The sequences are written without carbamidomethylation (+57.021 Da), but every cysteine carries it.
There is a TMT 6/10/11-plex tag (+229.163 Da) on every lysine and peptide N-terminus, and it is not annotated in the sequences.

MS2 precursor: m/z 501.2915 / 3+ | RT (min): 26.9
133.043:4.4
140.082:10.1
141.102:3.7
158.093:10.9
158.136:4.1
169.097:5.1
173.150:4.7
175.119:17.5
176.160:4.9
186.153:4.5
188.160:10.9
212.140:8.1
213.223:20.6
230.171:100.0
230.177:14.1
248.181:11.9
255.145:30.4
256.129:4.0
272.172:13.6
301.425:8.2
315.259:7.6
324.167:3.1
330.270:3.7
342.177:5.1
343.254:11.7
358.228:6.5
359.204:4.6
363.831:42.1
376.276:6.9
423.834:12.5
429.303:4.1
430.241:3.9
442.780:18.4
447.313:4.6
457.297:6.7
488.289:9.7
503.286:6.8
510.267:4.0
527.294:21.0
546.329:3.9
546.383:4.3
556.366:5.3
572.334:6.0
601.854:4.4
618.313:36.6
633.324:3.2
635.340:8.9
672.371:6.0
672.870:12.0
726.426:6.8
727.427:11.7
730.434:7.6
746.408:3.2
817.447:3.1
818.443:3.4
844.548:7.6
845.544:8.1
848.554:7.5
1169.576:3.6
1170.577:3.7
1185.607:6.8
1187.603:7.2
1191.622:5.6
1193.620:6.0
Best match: LCDKPASPR
Probability correct: 99%
Error: +2.6 ppm | Explained intensity: 49% | Bonds covered: 8 of 8 | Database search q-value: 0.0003 | Protein match: Disks large homolog 2 (Dlg2, Q91XM9) | Location: 354-362 | Protein's organism: Mus musculus | Observed mass: 1500.853 Da | Order not fixed by the main ion series: none
Fragment assignments:
| m/z | ion |
|---|---|
| 133.043 | imm C(cam) |
| 158.093 | y1-NH3+ |
| 175.119 | y1+ |
| 230.171 | cleaved tag |
| 255.145 | y2-NH3+ |
| 256.129 | internal PAS |
| 272.172 | y2+ |
| 315.259 | a1+ |
| 342.177 | y3-NH3+ |
| 343.254 | b1+ |
| 359.204 | y3+ |
| 430.241 | y4+ |
| 442.780 | y6++ |
| 488.289 | b4++ |
| 503.286 | b2+ |
| 510.267 | y5-NH3+ |
| 527.294 | y5+ |
| 572.334 | b6++ |
| 618.313 | b3+ |
| 633.324 | internal CDK |

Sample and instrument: This sample is of Mus musculus origin. Conditions of this sample: run type: fraction series; material: hippocampus; time: 12 months of age; extract: RIPA-insoluble fraction (8 M urea, 2% SDS); tmt mix: wild type and N40K transgenic; fraction: 15. Protease for the digest: trypsin. Note that the data were acquired on Q Exactive HF with HCD fragmentation.